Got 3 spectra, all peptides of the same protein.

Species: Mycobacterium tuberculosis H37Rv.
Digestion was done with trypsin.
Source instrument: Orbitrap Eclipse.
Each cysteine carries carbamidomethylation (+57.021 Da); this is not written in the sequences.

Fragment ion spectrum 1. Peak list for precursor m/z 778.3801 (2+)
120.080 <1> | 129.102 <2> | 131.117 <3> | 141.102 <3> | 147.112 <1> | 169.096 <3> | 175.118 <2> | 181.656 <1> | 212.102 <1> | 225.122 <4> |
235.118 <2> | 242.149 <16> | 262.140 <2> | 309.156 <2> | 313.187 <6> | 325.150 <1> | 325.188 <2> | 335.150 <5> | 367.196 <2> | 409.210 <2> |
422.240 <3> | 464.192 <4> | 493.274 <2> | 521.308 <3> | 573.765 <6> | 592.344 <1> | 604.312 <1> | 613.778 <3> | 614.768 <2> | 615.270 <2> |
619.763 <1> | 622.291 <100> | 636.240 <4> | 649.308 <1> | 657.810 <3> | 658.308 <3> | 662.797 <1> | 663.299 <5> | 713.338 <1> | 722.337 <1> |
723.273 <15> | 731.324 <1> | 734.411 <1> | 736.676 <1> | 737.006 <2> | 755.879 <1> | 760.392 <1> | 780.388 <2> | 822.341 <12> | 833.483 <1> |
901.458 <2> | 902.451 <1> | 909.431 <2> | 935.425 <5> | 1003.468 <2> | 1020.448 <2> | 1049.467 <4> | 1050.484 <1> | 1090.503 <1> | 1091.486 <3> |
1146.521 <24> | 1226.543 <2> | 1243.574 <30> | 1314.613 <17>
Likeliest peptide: IQAPPNLVSGDECR
Match probability: 99%
Peak labels:
120.080 <1> (unassigned) | 129.102 <2> (unassigned) | 131.117 <3> (unassigned) | 141.102 <3> (internal AP-CO) | 147.112 <1> (unassigned) | 169.096 <3> (internal AP) | 175.118 <2> (y1) | 181.656 <1> (unassigned) | 212.102 <1> (internal PN) | 225.122 <4> (b2-NH3) |
235.118 <2> (unassigned) | 242.149 <16> (b2) | 262.140 <2> (unassigned) | 309.156 <2> (internal PPN) | 313.187 <6> (b3) | 325.150 <1> (unassigned) | 325.188 <2> (internal PNL) | 335.150 <5> (y2) | 367.196 <2> (unassigned) | 409.210 <2> (unassigned) |
422.240 <3> (internal PPNL) | 464.192 <4> (y3) | 493.274 <2> (unassigned) | 521.308 <3> (internal PPNLV) | 573.765 <6> (y10(2+)) | 592.344 <1> (unassigned) | 604.312 <1> (b6-NH3) | 613.778 <3> (y11-NH3(2+)) | 614.768 <2> (unassigned) | 615.270 <2> (unassigned) |
619.763 <1> (unassigned) | 622.291 <100> (y11(2+)) | 636.240 <4> (y5) | 649.308 <1> (unassigned) | 657.810 <3> (y12(2+)) | 658.308 <3> (y12(2+) isotope) | 662.797 <1> (unassigned) | 663.299 <5> (unassigned) | 713.338 <1> (unassigned) | 722.337 <1> (unassigned) |
723.273 <15> (y6) | 731.324 <1> (unassigned) | 734.411 <1> (unassigned) | 736.676 <1> (unassigned) | 737.006 <2> (unassigned) | 755.879 <1> (unassigned) | 760.392 <1> (unassigned) | 780.388 <2> (unassigned) | 822.341 <12> (y7) | 833.483 <1> (b8) |
901.458 <2> (unassigned) | 902.451 <1> (unassigned) | 909.431 <2> (unassigned) | 935.425 <5> (y8) | 1003.468 <2> (unassigned) | 1020.448 <2> (unassigned) | 1049.467 <4> (y9) | 1050.484 <1> (unassigned) | 1090.503 <1> (unassigned) | 1091.486 <3> (unassigned) |
1146.521 <24> (y10) | 1226.543 <2> (y11-NH3) | 1243.574 <30> (y11) | 1314.613 <17> (y12)

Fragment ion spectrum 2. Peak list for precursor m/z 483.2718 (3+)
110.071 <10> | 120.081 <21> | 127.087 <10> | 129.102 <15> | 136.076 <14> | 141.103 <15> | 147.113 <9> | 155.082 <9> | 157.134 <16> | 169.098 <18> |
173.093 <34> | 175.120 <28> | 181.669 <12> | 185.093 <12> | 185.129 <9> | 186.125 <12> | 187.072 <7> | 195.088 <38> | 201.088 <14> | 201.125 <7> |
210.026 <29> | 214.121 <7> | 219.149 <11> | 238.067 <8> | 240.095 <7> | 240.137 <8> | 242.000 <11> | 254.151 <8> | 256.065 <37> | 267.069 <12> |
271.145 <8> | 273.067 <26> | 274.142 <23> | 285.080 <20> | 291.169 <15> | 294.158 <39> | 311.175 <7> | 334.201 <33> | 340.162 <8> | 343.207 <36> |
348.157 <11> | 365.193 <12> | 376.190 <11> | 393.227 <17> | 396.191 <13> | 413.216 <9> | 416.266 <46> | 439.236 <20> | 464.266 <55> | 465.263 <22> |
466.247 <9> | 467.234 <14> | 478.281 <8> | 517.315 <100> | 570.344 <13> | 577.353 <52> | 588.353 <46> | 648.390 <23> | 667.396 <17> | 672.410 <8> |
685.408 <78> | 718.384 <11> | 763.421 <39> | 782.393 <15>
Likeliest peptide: GHVVALADPATGLAR
Match probability: 99%
Peak labels:
110.071 <10> (Imm-H) | 120.081 <21> (unassigned) | 127.087 <10> (unassigned) | 129.102 <15> (unassigned) | 136.076 <14> (unassigned) | 141.103 <15> (internal PA-CO) | 147.113 <9> (unassigned) | 155.082 <9> (internal AT-H2O) | 157.134 <16> (internal AL-CO) | 169.098 <18> (internal PA) |
173.093 <34> (internal AT) | 175.120 <28> (y1) | 181.669 <12> (unassigned) | 185.093 <12> (unassigned) | 185.129 <9> (internal AL) | 186.125 <12> (unassigned) | 187.072 <7> (internal AD) | 195.088 <38> (b2) | 201.088 <14> (unassigned) | 201.125 <7> (unassigned) |
210.026 <29> (unassigned) | 214.121 <7> (unassigned) | 219.149 <11> (unassigned) | 238.067 <8> (unassigned) | 240.095 <7> (unassigned) | 240.137 <8> (unassigned) | 242.000 <11> (unassigned) | 254.151 <8> (unassigned) | 256.065 <37> (unassigned) | 267.069 <12> (unassigned) |
271.145 <8> (unassigned) | 273.067 <26> (unassigned) | 274.142 <23> (unassigned) | 285.080 <20> (unassigned) | 291.169 <15> (unassigned) | 294.158 <39> (b3) | 311.175 <7> (unassigned) | 334.201 <33> (y7-H2O(2+)) | 340.162 <8> (unassigned) | 343.207 <36> (y7(2+)) |
348.157 <11> (unassigned) | 365.193 <12> (unassigned) | 376.190 <11> (unassigned) | 393.227 <17> (b4) | 396.191 <13> (unassigned) | 413.216 <9> (unassigned) | 416.266 <46> (y4) | 439.236 <20> (unassigned) | 464.266 <55> (b5) | 465.263 <22> (unassigned) |
466.247 <9> (unassigned) | 467.234 <14> (unassigned) | 478.281 <8> (unassigned) | 517.315 <100> (y5) | 570.344 <13> (y6-H2O) | 577.353 <52> (b6) | 588.353 <46> (y6) | 648.390 <23> (b7) | 667.396 <17> (y7-H2O) | 672.410 <8> (unassigned) |
685.408 <78> (y7) | 718.384 <11> (unassigned) | 763.421 <39> (b8) | 782.393 <15> (unassigned)

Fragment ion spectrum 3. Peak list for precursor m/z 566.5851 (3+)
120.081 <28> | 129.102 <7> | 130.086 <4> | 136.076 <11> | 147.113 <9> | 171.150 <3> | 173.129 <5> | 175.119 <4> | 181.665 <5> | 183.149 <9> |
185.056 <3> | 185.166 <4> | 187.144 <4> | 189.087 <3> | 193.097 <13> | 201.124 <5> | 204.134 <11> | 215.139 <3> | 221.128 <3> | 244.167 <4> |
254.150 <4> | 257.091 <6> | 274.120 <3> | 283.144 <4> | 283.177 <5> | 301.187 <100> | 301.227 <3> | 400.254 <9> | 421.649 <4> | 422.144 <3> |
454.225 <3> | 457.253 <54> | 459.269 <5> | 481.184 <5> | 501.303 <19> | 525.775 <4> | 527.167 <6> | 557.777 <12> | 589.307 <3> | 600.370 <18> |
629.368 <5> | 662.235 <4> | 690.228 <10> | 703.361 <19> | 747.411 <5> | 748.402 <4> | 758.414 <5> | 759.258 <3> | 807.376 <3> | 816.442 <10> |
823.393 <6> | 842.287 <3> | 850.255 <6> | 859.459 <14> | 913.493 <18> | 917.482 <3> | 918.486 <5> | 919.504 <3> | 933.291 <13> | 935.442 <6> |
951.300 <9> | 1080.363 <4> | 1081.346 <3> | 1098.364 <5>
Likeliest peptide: DNCHYCTFVTVPGK
Match probability: 99%
Peak labels:
120.081 <28> (Imm-F) | 129.102 <7> (y1-H2O) | 130.086 <4> (y1-NH3) | 136.076 <11> (Imm-Y) | 147.113 <9> (y1) | 171.150 <3> (unassigned) | 173.129 <5> (internal VT-CO) | 175.119 <4> (unassigned) | 181.665 <5> (unassigned) | 183.149 <9> (unassigned) |
185.056 <3> (unassigned) | 185.166 <4> (unassigned) | 187.144 <4> (unassigned) | 189.087 <3> (unassigned) | 193.097 <13> (unassigned) | 201.124 <5> (internal VT) | 204.134 <11> (y2) | 215.139 <3> (unassigned) | 221.128 <3> (unassigned) | 244.167 <4> (unassigned) |
254.150 <4> (internal VPG) | 257.091 <6> (unassigned) | 274.120 <3> (unassigned) | 283.144 <4> (unassigned) | 283.177 <5> (y3-H2O) | 301.187 <100> (y3) | 301.227 <3> (unassigned) | 400.254 <9> (y4) | 421.649 <4> (unassigned) | 422.144 <3> (unassigned) |
454.225 <3> (unassigned) | 457.253 <54> (unassigned) | 459.269 <5> (unassigned) | 481.184 <5> (unassigned) | 501.303 <19> (y5) | 525.775 <4> (unassigned) | 527.167 <6> (b4) | 557.777 <12> (unassigned) | 589.307 <3> (unassigned) | 600.370 <18> (y6) |
629.368 <5> (unassigned) | 662.235 <4> (a5) | 690.228 <10> (b5) | 703.361 <19> (unassigned) | 747.411 <5> (unassigned) | 748.402 <4> (unassigned) | 758.414 <5> (unassigned) | 759.258 <3> (unassigned) | 807.376 <3> (unassigned) | 816.442 <10> (unassigned) |
823.393 <6> (unassigned) | 842.287 <3> (unassigned) | 850.255 <6> (b6) | 859.459 <14> (unassigned) | 913.493 <18> (unassigned) | 917.482 <3> (unassigned) | 918.486 <5> (unassigned) | 919.504 <3> (unassigned) | 933.291 <13> (b7-H2O) | 935.442 <6> (unassigned) |
951.300 <9> (b7) | 1080.363 <4> (b8-H2O) | 1081.346 <3> (b8-NH3) | 1098.364 <5> (b8)

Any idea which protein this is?
FO synthase (fbiC, P9WP77).

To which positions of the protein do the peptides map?
DNCHYCTFVTVPGK (100-113), IQAPPNLVSGDECR (331-344), GHVVALADPATGLAR (412-426).

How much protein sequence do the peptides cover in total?
Residues covered: 43; residues in the protein: 856; coverage: 5%.